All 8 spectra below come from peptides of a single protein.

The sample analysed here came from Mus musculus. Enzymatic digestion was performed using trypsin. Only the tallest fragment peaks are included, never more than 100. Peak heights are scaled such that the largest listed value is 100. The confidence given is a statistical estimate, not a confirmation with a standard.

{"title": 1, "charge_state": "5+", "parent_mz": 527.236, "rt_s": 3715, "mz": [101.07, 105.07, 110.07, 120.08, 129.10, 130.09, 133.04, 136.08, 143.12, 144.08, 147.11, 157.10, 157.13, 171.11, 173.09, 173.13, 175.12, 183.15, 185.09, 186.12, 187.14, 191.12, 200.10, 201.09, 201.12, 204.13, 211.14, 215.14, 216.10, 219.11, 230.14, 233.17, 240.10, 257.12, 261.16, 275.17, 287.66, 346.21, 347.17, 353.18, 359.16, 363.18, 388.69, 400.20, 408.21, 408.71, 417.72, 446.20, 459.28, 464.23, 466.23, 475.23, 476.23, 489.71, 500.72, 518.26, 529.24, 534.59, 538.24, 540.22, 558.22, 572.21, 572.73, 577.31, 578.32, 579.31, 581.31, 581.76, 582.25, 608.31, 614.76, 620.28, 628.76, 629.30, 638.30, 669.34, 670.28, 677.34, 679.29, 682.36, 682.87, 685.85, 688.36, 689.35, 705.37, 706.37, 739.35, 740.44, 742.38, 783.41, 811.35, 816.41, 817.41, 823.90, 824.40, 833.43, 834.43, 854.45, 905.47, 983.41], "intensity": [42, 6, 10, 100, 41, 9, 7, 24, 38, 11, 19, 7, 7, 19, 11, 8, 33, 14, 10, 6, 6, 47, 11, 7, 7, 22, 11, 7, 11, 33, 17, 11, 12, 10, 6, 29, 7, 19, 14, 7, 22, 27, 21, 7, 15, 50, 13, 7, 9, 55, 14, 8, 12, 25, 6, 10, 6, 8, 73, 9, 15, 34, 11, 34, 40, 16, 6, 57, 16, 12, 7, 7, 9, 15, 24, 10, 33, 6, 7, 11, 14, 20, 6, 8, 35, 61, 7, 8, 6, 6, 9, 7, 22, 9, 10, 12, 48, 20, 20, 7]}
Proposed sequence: LFHGHM(ox)DEC(cam)LTISPSDSDDQRR
Probability: 0.99
Lower-ranked matches: none
Annotation:
y1 175.12
y3 459.28
y3²⁺ 230.14
y4²⁺ 287.66
y6²⁺ 388.69
y7²⁺ 446.20
y8²⁺ 489.71
y9²⁺ 538.24
y9³⁺ 359.16
y10²⁺ 581.76
y11²⁺ 638.30
b2 261.16
b6 739.35
b8 983.41
b10²⁺ 628.76
b11²⁺ 679.29
y9-H2O²⁺ 529.24
y11-H2O²⁺ 629.30
b11-H2O²⁺ 670.28
a2 233.17
imm Q 101.07
imm H 110.07
imm F 120.08
imm C(cam) 133.04
Likely interfering peptide: FAQQITGMR [z=2] - b2 219.11, b3 347.17, y3 363.18, y4 464.23, b4 475.23, y5 577.31, y6 705.37, y7 833.43

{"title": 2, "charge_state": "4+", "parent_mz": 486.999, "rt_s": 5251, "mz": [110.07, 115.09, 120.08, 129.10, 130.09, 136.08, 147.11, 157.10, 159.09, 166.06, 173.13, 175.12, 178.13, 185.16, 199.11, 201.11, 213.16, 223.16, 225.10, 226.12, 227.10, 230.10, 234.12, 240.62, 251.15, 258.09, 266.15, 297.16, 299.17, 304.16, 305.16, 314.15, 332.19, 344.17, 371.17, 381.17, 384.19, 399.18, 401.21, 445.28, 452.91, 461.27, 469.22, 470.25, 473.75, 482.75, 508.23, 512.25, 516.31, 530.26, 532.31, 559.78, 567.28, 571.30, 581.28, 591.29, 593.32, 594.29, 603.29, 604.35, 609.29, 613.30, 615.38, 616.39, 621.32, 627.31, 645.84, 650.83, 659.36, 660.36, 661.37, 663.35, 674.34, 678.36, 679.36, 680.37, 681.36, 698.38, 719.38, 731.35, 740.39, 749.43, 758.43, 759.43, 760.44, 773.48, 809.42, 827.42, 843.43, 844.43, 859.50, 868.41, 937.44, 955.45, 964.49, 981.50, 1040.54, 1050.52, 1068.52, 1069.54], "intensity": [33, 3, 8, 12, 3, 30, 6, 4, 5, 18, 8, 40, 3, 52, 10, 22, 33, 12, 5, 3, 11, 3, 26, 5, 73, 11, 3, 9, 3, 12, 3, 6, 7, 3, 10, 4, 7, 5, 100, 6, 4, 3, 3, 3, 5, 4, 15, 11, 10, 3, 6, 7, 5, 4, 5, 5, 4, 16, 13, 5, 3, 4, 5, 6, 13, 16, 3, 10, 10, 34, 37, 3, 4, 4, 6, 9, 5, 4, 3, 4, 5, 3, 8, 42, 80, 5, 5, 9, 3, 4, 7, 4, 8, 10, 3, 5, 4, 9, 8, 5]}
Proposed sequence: LHPC(cam)LVNFHSLPEPER
Probability: 0.99
Lower-ranked matches: none
Annotation:
y1 175.12
y2 304.16
y3 401.21
y3²⁺ 201.11
y4 530.26
y5 627.31
y5²⁺ 314.15
y6 740.39
y7 827.42
y8 964.49
y8²⁺ 482.75
y10²⁺ 613.30
y12²⁺ 719.38
b2 251.15
b4 508.23
b5 621.32
b8 981.50
b9²⁺ 559.78
b10²⁺ 603.29
y3-NH3 384.19
y4-H2O 512.25
y5-H2O 609.29
y5-H2O²⁺ 305.16
y7-H2O 809.42
y8-H2O²⁺ 473.75
b10-H2O²⁺ 594.29
b11-H2O²⁺ 650.83
a2 223.16
a5 593.32
LV-CO internal 185.16
PE-CO internal 199.11
LV internal 213.16
HS internal 225.10
PE internal 227.10
PC(cam)-CO internal 230.10
PC(cam) internal 258.09
PC(cam)L internal 371.17
NFH internal 399.18
PC(cam)LV internal 470.25
PC(cam)LVNF internal 731.35
imm H 110.07
imm F 120.08

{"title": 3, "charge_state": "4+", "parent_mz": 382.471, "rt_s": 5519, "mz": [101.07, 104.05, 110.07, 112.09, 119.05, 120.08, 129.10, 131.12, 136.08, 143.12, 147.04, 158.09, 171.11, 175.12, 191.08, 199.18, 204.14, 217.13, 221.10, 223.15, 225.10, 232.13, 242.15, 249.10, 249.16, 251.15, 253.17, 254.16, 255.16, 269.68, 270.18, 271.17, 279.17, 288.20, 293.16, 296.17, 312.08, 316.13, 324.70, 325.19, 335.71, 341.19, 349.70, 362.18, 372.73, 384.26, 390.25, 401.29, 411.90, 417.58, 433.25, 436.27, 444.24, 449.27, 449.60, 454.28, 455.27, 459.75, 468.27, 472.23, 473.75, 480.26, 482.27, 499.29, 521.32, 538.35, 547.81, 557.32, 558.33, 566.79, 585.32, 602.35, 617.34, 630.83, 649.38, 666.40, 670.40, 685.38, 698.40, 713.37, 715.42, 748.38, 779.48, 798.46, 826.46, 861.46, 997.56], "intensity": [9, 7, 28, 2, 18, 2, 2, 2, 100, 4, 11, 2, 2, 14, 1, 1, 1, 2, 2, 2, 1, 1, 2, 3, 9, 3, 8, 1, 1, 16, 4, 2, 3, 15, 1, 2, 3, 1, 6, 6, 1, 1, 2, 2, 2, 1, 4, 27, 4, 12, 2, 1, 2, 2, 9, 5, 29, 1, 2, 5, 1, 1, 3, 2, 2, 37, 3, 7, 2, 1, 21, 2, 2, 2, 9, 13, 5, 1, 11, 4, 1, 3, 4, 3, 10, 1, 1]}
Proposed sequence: YIRPSMLQHLLR
Probability: 0.99
Lower-ranked matches: none
Annotation:
y1 175.12
y2 288.20
y3 401.29
y4 538.35
y4²⁺ 269.68
y5 666.40
y6 779.48
y6²⁺ 390.25
y8 997.56
y8²⁺ 499.29
y9²⁺ 547.81
y10³⁺ 417.58
y11³⁺ 455.27
b3 433.25
b3²⁺ 217.13
b5 617.34
b6 748.38
b7 861.46
y1-NH3 158.09
y2-NH3 271.17
y3-NH3 384.26
y4-NH3 521.32
y5-NH3 649.38
y5-NH3²⁺ 325.19
a2 249.16
HL-CO internal 223.15
LQ internal 242.15
HL internal 251.15
PSM internal 316.13
RPS internal 341.19
IRPS internal 454.28
RPSM internal 472.23
imm Q 101.07
imm M 104.05
imm H 110.07
imm R-NH3 112.09
imm Y 136.08

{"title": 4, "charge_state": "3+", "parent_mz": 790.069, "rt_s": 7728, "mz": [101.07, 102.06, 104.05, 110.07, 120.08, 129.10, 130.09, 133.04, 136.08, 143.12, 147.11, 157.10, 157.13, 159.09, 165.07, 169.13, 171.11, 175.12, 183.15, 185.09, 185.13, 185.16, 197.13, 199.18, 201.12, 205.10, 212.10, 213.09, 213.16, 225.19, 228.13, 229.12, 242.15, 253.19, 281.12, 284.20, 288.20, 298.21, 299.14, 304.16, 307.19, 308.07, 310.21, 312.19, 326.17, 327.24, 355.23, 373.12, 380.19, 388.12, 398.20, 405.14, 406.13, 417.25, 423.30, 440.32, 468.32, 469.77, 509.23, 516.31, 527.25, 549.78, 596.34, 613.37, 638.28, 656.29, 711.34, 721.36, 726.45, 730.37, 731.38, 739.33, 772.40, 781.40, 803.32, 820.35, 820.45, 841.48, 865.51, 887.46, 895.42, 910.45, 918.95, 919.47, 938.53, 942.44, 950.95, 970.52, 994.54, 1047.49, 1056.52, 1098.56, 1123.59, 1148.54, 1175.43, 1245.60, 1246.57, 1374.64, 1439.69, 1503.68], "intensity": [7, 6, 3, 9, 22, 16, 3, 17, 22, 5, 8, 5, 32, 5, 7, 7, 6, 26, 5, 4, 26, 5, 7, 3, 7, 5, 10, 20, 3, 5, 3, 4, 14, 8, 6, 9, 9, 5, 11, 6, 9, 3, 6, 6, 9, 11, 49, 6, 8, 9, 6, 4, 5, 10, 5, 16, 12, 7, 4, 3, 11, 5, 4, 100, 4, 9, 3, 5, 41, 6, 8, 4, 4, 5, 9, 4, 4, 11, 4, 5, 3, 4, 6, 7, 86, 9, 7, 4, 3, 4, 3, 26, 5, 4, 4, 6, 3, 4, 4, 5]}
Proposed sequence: AILGLPNSVEEM(ox)C(cam)PDIPVLER
Probability: 0.99
Lower-ranked matches: none
Annotation:
y1 175.12
y2 304.16
y3 417.25
y4 516.31
y5 613.37
y5²⁺ 307.19
y6 726.45
y7 841.48
y8 938.53
y8²⁺ 469.77
y9 1098.56
y9²⁺ 549.78
y10 1245.60
y11 1374.64
y12 1503.68
y16²⁺ 950.95
b2 185.13
b3 298.21
b4 355.23
b5 468.32
b9 865.51
b11 1123.59
y5-NH3 596.34
y12-CH4SO 1439.69
y16-NH3²⁺ 942.44
a2 157.13
a4 327.24
a5 440.32
LG-CO internal 143.12
PV-CO internal 169.13
LG internal 171.11
PD-CO internal 185.09
VL-CO internal 185.16
PV internal 197.13
VE-CO internal 201.12
PN internal 212.10
PD internal 213.09
VL internal 213.16
VE internal 229.12
PNS-H2O internal 281.12
ILG internal 284.20
PNS internal 299.14
M(ox)C(cam) internal 308.07
IPV internal 310.21
PDI internal 326.17
C(cam)PD internal 373.12
EEM(ox)-H2O internal 388.12
PNSV internal 398.20
EEM(ox) internal 406.13
IPVL internal 423.30
PNSVE internal 527.25
PNSVEE internal 656.29
imm E 102.06
imm M 104.05
imm C(cam) 133.04

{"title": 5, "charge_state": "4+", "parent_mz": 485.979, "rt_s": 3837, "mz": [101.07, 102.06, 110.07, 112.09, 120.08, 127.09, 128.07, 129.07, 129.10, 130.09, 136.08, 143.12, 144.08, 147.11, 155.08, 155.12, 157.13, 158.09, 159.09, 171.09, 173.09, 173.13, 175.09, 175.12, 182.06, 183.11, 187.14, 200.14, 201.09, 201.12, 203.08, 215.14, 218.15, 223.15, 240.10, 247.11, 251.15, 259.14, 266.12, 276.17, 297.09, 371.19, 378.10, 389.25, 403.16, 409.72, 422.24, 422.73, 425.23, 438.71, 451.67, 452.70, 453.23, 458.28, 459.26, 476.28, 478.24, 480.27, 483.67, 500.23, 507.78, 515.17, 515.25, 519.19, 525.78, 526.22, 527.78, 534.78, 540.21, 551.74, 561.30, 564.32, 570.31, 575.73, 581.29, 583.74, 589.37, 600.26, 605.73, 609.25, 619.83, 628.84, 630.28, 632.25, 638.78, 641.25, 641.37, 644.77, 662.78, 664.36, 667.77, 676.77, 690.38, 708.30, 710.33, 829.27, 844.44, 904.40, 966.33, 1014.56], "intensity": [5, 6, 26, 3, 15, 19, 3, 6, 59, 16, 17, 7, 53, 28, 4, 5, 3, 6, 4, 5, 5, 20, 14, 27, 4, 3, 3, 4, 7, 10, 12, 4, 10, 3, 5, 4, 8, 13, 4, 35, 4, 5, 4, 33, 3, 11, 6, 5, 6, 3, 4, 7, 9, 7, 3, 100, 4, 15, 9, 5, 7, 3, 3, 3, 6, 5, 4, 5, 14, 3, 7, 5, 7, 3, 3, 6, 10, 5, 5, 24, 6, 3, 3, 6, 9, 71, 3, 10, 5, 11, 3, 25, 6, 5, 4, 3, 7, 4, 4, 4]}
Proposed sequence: AMLHQEGHM(ox)DDALSLTR
Probability: 0.99
Lower-ranked matches: none
Annotation:
y1 175.12
y2 276.17
y3 389.25
y4 476.28
y5 589.37
b2 203.08
b4 453.23
b5 581.29
b6 710.33
b8²⁺ 452.70
b9²⁺ 526.22
b10²⁺ 583.74
b11²⁺ 641.25
b12²⁺ 676.77
y1-NH3 158.09
y2-NH3 259.14
y4-NH3 459.26
b11-H2O²⁺ 632.25
b12-H2O²⁺ 667.77
a2 175.09
a4 425.23
LS-CO internal 173.13
LS-H2O internal 183.11
LT-CO internal 187.14
LS internal 201.12
LT internal 215.14
LH-CO internal 223.15
LH internal 251.15
M(ox)DD internal 378.10
imm Q 101.07
imm E 102.06
imm H 110.07
imm R-NH3 112.09

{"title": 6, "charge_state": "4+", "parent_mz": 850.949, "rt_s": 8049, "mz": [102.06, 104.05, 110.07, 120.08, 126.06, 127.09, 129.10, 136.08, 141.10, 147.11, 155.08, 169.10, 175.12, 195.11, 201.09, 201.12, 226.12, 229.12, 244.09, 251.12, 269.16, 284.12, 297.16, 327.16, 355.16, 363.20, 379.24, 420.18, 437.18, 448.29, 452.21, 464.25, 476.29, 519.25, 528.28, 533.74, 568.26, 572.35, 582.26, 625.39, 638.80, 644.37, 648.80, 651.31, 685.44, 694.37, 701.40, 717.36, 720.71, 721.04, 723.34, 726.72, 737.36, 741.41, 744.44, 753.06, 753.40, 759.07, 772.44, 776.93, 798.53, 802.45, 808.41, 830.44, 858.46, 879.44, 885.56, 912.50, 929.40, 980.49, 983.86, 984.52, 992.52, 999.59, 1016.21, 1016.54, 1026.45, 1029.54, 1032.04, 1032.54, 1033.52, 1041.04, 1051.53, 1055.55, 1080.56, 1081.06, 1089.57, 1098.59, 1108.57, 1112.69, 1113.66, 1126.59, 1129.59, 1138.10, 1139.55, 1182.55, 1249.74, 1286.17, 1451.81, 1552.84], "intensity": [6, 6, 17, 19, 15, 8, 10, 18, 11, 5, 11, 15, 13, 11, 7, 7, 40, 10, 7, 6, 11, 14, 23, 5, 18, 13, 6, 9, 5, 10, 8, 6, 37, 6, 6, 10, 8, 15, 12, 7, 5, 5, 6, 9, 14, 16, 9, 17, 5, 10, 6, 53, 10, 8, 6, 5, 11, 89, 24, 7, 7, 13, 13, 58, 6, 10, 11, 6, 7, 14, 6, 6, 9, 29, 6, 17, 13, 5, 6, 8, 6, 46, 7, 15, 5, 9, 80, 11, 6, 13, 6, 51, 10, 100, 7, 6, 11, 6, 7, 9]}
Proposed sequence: GPEAPPPALPAGAPPPC(cam)TAVTSDHLNSLLGNILR
Probability: 0.98
Lower-ranked matches: none
Annotation:
y1 175.12
y5 572.35
y6 685.44
y8 885.56
y9 999.59
y11 1249.74
y13 1451.81
y14 1552.84
y14²⁺ 776.93
y17²⁺ 912.50
y18²⁺ 992.52
y19²⁺ 1041.04
y19³⁺ 694.37
y20²⁺ 1089.57
y20³⁺ 726.72
y21²⁺ 1138.10
y21³⁺ 759.07
y25²⁺ 1286.17
y29³⁺ 983.86
y30³⁺ 1016.21
b2 155.08
b3 284.12
b4 355.16
b5 452.21
b8 717.36
b9 830.44
b12 1055.55
b13 1126.59
y19-H2O²⁺ 1032.04
y19-NH3²⁺ 1032.54
y20-H2O²⁺ 1080.56
y20-NH3²⁺ 1081.06
y21-NH3²⁺ 1129.59
b13-H2O 1108.57
a2 127.09
a4 327.16
a9 802.45
a13 1098.59
AP-CO internal 141.10
AP internal 169.10
PP internal 195.11
EA internal 201.09
VT internal 201.12
PAG internal 226.12
PAGA internal 297.16
APPP internal 363.20
PPAL internal 379.24
PPPAL internal 476.29
imm E 102.06
imm H 110.07
y30³⁺ isotope 1016.54
Likely interfering peptide: LC(cam)YVALDFEQEMATAASSSSLEK [z=3] - y1 147.11, b3 437.18, y7 737.36, y8 808.41, y9 879.44, y10 980.49, y11 1051.53

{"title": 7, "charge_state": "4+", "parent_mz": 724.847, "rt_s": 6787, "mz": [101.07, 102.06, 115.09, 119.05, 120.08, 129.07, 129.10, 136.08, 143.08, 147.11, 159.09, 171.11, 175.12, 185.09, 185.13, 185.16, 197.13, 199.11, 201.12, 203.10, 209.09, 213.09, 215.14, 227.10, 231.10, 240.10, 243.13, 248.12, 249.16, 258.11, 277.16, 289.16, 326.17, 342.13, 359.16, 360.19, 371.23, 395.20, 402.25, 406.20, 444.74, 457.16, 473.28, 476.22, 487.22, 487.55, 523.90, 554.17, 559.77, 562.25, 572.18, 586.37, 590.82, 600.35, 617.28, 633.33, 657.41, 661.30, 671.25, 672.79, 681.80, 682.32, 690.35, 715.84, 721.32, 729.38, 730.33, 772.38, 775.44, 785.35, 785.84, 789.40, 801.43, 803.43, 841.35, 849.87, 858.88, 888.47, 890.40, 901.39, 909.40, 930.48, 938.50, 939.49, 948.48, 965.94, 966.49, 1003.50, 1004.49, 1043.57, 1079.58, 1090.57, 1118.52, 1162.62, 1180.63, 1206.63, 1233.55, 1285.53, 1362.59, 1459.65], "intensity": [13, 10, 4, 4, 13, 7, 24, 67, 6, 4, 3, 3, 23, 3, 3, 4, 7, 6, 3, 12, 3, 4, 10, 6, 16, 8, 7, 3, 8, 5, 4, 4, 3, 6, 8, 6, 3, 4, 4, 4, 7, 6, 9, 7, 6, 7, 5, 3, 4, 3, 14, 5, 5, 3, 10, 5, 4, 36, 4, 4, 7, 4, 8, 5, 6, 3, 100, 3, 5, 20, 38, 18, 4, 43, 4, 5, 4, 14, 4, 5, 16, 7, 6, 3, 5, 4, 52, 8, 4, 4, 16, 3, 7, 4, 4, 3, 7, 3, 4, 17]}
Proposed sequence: KLEFDGLYITEQPEDDDVKGQWDR
Probability: 0.99
Lower-ranked matches: none
Annotation:
y1 175.12
y3 476.22
y5 661.30
y6 789.40
y6²⁺ 395.20
y7 888.47
y7²⁺ 444.74
y8 1003.50
y9 1118.52
y9²⁺ 559.77
y10 1233.55
y10²⁺ 617.28
y11 1362.59
y11²⁺ 681.80
y12 1459.65
y12²⁺ 730.33
y12³⁺ 487.22
y14²⁺ 858.88
y15²⁺ 909.40
y16²⁺ 965.94
b3 371.23
b5 633.33
b6 690.35
b7 803.43
b8 966.49
b9 1079.58
b10 1180.63
b10²⁺ 590.82
y6-NH3 772.38
y11-H2O²⁺ 672.79
y12-H2O²⁺ 721.32
y13-H2O²⁺ 785.35
y13-NH3²⁺ 785.84
y14-H2O²⁺ 849.87
b8-H2O 948.48
b10-H2O 1162.62
a8 938.50
GL internal 171.11
IT-H2O internal 197.13
PE-CO internal 199.11
TE-CO internal 203.10
PE-H2O internal 209.09
TE-H2O internal 213.09
IT internal 215.14
PE internal 227.10
TE internal 231.10
EQ-H2O internal 240.10
LE internal 243.13
LY-CO internal 249.16
EQ internal 258.11
LY internal 277.16
PED internal 342.13
TEQ internal 359.16
PEDD internal 457.16
PEDDD internal 572.18
imm Q 101.07
imm E 102.06
imm F 120.08
imm Y 136.08
imm W 159.09
y12³⁺ isotope 487.55

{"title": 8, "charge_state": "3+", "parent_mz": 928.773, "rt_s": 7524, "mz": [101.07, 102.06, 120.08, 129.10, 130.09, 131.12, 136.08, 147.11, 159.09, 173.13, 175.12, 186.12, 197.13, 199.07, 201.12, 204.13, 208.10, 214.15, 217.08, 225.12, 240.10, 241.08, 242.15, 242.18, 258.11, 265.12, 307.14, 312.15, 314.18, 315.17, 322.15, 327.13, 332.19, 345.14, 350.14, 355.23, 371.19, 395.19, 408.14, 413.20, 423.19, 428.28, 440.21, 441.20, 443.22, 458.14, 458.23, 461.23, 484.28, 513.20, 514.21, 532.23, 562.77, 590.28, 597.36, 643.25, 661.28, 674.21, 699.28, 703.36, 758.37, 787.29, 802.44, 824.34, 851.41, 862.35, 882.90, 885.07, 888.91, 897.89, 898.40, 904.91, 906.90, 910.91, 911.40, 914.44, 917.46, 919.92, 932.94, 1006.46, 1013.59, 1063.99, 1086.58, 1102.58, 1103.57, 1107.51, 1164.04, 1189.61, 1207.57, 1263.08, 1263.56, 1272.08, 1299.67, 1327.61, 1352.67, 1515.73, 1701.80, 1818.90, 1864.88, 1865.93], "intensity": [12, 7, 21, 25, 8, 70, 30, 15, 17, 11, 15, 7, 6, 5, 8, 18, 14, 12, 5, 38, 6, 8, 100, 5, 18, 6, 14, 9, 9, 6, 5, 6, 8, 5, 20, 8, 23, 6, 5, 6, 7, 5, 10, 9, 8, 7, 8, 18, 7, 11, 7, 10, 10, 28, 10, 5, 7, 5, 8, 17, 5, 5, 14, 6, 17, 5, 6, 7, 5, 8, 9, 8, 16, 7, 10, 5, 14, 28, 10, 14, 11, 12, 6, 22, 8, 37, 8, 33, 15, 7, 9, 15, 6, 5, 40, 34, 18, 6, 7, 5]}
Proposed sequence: LQESISDFYWYYSGKDVIEEQGK
Probability: 0.99
Lower-ranked matches: none
Annotation:
y1 147.11
y2 204.13
y3 332.19
y4 461.23
y5 590.28
y6 703.36
y7 802.44
y8 917.46
y10 1102.58
y11 1189.61
y12 1352.67
y13 1515.73
y13²⁺ 758.37
y14 1701.80
y14²⁺ 851.41
y15 1864.88
y15²⁺ 932.94
y16²⁺ 1006.46
y17²⁺ 1063.99
y18²⁺ 1107.51
y19²⁺ 1164.04
y20²⁺ 1207.57
y21²⁺ 1272.08
b2 242.15
b3 371.19
b4 458.23
y1-H2O 129.10
y1-NH3 130.09
y2-H2O 186.12
y3-NH3 315.17
y4-H2O 443.22
y21-H2O²⁺ 1263.08
y21-NH3²⁺ 1263.56
y22-NH3²⁺ 1327.61
b2-NH3 225.12
b4-H2O 440.21
b4-NH3 441.20
a2 214.15
SI-CO internal 173.13
ES-H2O internal 199.07
SI internal 201.12
ES internal 217.08
QE-H2O internal 240.10
QE internal 258.11
QES-H2O internal 327.13
QES internal 345.14
SDFY internal 513.20
imm Q 101.07
imm E 102.06
imm F 120.08
imm Y 136.08
imm W 159.09

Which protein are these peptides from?
Ryanodine receptor 1 (Ryr1, E9PZQ0).